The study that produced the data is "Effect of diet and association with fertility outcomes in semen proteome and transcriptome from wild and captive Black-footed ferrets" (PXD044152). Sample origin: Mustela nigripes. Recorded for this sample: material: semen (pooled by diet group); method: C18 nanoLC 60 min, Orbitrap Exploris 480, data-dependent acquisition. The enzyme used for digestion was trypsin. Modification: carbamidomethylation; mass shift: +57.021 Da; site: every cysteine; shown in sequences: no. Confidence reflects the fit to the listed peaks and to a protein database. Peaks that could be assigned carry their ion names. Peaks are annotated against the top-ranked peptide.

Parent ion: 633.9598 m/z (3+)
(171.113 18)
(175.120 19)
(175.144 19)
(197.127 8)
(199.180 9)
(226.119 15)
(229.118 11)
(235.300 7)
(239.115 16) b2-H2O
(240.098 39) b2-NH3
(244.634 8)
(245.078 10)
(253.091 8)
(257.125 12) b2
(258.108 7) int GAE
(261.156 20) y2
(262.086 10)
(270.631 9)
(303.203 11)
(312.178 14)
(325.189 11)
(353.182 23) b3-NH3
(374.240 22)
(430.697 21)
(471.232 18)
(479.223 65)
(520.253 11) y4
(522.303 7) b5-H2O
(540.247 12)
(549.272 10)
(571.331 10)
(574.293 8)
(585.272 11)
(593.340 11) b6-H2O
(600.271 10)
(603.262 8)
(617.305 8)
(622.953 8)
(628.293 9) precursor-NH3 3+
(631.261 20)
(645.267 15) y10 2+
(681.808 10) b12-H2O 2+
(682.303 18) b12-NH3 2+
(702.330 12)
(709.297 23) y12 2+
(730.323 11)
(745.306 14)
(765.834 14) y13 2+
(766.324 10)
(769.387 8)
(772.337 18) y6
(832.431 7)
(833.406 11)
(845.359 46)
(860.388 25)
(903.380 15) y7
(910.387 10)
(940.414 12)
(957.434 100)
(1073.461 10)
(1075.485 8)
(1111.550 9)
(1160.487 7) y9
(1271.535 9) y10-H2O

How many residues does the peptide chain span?
Residues: 16.

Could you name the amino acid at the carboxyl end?
Residue: lysine (K).

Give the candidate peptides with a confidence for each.
1. QQLLGAEEQMHDMQNK (prob. 0.99)